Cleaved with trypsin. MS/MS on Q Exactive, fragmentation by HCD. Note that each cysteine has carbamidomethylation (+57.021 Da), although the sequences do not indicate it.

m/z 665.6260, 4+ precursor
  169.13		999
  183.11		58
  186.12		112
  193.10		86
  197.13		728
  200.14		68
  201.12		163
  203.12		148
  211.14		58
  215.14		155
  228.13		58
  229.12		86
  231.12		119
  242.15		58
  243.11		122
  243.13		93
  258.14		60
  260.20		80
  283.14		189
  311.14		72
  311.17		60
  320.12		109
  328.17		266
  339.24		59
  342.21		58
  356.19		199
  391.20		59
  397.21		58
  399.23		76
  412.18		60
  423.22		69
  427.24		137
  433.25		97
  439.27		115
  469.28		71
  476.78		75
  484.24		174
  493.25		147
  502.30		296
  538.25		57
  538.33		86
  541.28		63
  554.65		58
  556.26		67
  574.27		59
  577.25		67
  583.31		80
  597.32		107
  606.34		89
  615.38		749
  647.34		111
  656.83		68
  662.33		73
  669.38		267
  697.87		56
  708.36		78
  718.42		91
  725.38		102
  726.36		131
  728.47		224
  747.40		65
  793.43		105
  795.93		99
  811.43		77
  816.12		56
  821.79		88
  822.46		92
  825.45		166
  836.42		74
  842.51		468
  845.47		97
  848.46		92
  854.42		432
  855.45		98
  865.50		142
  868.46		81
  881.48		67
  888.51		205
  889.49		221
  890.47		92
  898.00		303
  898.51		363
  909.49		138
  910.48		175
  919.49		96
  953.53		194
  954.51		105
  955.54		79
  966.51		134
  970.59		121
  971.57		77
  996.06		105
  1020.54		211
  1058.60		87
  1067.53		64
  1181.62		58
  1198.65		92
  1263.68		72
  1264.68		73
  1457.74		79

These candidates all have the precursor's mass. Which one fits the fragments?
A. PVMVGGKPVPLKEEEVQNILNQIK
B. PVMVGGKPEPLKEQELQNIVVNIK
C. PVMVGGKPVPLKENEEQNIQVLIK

The answer is PVMVGGKPVPLKEEEVQNILNQIK, option A. Ion types: b and y; matched: 20 for A, 8 for B and 12 for C.

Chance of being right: 99%
Peaks accounted for:
- y2, 260.20
- y4, 502.30
- y5, 615.38
- y6, 728.47
- y7, 842.51
- y15^2, 898.00
- y17^2, 996.06
- y22^3, 821.79
- b2, 197.13
- b3, 328.17
- b4, 427.24
- b6, 541.28
- b7, 669.38
- b9, 865.50
- b9^2, 433.25
- b11^2, 538.33
- b15^2, 795.93
- b16^2, 845.47
- b17^2, 909.49
- b18^2, 966.51
- y4-NH3^2, 243.13
- y8-NH3, 953.53
- y15-NH3^2, 889.49
- b9-NH3, 848.46
- b11-NH3, 1058.60
- a2, 169.13
- int(GK), 186.12
- int(VQ-CO), 200.14
- int(EV-CO), 201.12
- int(VM-CO), 203.12
- int(PL), 211.14
- int(VQ), 228.13
- int(EV), 229.12
- int(VM), 231.12
- int(QI), 242.15
- int(QN), 243.11
- int(KE), 258.14
- int(PLK), 339.24
- int(VGGK), 342.21
- int(QNI), 356.19
- int(QNIL), 469.28
- int(PLKEE), 597.32
- int(PLKEEE), 726.36
- y15^2 M+1, 898.51